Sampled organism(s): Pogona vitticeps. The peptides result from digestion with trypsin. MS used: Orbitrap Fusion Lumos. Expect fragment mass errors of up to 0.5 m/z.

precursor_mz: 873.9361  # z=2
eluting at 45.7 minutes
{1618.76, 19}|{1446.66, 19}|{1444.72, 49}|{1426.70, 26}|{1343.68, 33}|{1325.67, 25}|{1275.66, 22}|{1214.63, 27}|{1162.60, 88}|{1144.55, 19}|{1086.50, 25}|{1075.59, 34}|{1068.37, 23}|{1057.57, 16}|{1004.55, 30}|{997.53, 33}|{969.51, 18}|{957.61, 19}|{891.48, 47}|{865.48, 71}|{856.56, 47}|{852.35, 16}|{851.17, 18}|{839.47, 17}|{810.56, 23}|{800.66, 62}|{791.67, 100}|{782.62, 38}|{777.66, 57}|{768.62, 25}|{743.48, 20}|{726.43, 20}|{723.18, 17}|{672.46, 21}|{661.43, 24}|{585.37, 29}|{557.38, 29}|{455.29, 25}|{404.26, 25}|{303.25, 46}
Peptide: KGDGNISAITEKETHF [near certain]
Chemical formula: C75H119N21O27 | Calculated monoisotopic mass: 1745.8584 Da | Taxon: Pogona vitticeps | Neutral mass: 1745.858 Da
What each peak is:
m/z 303.25: y2
m/z 404.26: y3
m/z 661.43: y5
m/z 891.48: y7
m/z 1004.55: y8
m/z 1075.59: y9
m/z 1162.60: y10
m/z 1275.66: y11
m/z 1446.66: y13
m/z 1618.76: y15
m/z 585.37: b6
m/z 672.46: b7
m/z 743.48: b8
m/z 856.56: b9
m/z 957.61: b10
m/z 1086.50: b11
m/z 1214.63: b12
m/z 1343.68: b13
m/z 1444.72: b14
m/z 723.18: b14(2+)
m/z 791.67: b15(2+)
m/z 1057.57: y9-18
m/z 1144.55: y10-18
m/z 455.29: b5-17
m/z 726.43: b8-17
m/z 839.47: b9-17
m/z 1325.67: b13-18
m/z 1426.70: b14-18
m/z 557.38: a6